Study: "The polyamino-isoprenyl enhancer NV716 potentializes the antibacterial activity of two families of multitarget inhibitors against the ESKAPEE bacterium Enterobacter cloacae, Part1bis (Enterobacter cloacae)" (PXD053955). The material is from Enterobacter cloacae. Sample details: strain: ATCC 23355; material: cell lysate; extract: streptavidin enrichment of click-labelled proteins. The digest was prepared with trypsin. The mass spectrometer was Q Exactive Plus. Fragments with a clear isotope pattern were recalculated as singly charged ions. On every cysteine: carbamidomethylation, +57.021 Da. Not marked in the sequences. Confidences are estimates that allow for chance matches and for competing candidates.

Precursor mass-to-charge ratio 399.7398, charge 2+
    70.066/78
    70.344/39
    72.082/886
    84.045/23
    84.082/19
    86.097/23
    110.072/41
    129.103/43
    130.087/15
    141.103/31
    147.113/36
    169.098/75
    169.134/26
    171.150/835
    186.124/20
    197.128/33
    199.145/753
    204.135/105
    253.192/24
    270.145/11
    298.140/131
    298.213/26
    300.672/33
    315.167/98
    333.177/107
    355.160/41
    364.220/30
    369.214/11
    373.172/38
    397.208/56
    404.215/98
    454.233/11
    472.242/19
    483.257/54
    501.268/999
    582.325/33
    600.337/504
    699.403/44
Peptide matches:
#1 VVVPAEGK | firm
Mods: none
Calculated monoisotopic mass: 797.4647 Da
Precursor error: +0.4 ppm
Explained intensity: 95%
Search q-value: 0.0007
Measured neutral mass: 797.465 Da
Identified fragments: 147.113 y1, 204.135 y2, 333.177 y3, 404.215 y4, 501.268 y5, 600.337 y6, 300.672 y6(2+), 699.403 y7, 199.145 b2, 298.213 b3, 129.103 y1-H2O, 130.087 y1-NH3, 186.124 y2-H2O, 315.167 y3-H2O, 483.257 y5-H2O, 582.325 y6-H2O, 171.150 a2, 141.103 int(PA-CO), 169.098 int(PA), 169.134 int(VP-CO), 197.128 int(VP), 298.140 int(PAE), 355.160 int(PAEG), 397.208 int(VPAE), 70.066 Imm-P, 72.082 Imm-V, 84.045 Imm-E-H2O, 84.082 Imm-K-NH3